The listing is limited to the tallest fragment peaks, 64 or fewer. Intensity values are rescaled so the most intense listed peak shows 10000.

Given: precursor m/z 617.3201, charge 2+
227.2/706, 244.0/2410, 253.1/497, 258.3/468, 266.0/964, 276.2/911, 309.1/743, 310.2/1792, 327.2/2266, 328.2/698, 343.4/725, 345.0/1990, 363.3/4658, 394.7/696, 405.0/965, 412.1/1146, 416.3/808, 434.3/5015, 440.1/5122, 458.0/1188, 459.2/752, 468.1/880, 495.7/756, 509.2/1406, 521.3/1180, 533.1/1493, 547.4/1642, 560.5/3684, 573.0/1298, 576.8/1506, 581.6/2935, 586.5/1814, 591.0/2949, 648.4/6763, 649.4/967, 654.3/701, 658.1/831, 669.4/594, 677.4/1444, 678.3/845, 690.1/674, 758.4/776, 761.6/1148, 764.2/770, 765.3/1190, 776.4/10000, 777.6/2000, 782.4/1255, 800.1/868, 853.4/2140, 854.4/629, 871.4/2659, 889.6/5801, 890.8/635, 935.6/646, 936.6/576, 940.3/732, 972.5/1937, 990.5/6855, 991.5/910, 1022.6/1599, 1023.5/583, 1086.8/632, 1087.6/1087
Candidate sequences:
* DQTLQTIASEK: very strong, 99%
Modifications: none | Molecular formula: C51H88N14O21 | Monoisotopic mass: 1232.6248 Da | Intensity explained: 62% | Residues whose order the peaks leave open: D1-Q2
Fragment ions:
ion	m/z
y(7)	776.4
y(9)	990.5
y(6)	648.4
y(8)	889.6
b(4)-H2O	440.1
y(4)	434.3
y(3)	363.3
b(8)	871.4
b(2)	244.0
b(3)-H2O	327.2
b(8)-H2O	853.4
y(7) M+1	777.6
y(9)-H2O	972.5
b(5)	586.5
y(5)	547.4
b(7)-H2O	782.4
b(10)	1087.6
y(6) M+1	649.4
y(2)	276.2
y(9) M+1	991.5
y(4)-H2O	416.3
y(7)-H2O	758.4
b(9)-H2O	940.3
b(2)-NH3	227.2
y(8) M+1	890.8
b(6)-H2O	669.4
y(2)-H2O	258.3

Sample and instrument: Sample source (organism): Bacillus subtilis subsp. subtilis str. 168. Conditions of this sample: strain: 168; material: cells; medium: LB; extract: anti-FLAG affinity pull-down, in-gel tryptic digest. Protease used: trypsin. Mass spectrometer: Q Exactive Plus. Expect fragment mass errors of up to 0.5 m/z.